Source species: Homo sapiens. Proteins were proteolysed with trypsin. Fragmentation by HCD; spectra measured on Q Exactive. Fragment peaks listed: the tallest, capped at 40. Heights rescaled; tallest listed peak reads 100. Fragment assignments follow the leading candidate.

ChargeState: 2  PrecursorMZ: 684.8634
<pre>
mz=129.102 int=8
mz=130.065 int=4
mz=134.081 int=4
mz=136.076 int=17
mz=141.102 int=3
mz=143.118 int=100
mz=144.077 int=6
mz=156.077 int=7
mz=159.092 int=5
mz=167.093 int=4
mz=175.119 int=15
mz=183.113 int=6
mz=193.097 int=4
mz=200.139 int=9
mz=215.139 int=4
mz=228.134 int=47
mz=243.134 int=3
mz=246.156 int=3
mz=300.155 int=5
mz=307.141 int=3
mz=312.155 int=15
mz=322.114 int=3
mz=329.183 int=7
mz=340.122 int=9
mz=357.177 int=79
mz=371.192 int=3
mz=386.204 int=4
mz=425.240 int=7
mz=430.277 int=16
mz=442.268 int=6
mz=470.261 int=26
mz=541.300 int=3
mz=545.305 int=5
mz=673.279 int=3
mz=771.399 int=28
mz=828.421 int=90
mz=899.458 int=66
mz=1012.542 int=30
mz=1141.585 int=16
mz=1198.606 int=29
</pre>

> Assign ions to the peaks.
175.12 (y1+ +R), 246.16 (y2+ +A), 430.28 (y4+ +AL), 545.31 (y5+ +D), 771.40 (y7+ +PE), 386.20 (y7++), 828.42 (y8+ +G), 899.46 (y9+ +A), 1012.54 (y10+ +L), 1141.59 (y11+ +E), 1198.61 (y12+ +G), 228.13 (b2+ +[+57.0215]-LG), 357.18 (b3+ +E), 470.26 (b4+ +L), 541.30 (b5+ +A), 143.12 (a1+), 200.14 (a2+), 329.18 (a3+), 442.27 (a4+), 215.14 (int. EL-CO), 243.13 (int. EL), 300.16 (int. GEL), 371.19 (int. GELA)

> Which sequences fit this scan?
[+57.0215]-LGELAGPEDALAR [fairly high]

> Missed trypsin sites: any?
Zero missed sites.

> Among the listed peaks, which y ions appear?
y1, y2, y4, y5, y7, y8, y9, y10, y11 and y12.

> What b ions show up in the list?
b2, b3, b4 and b5.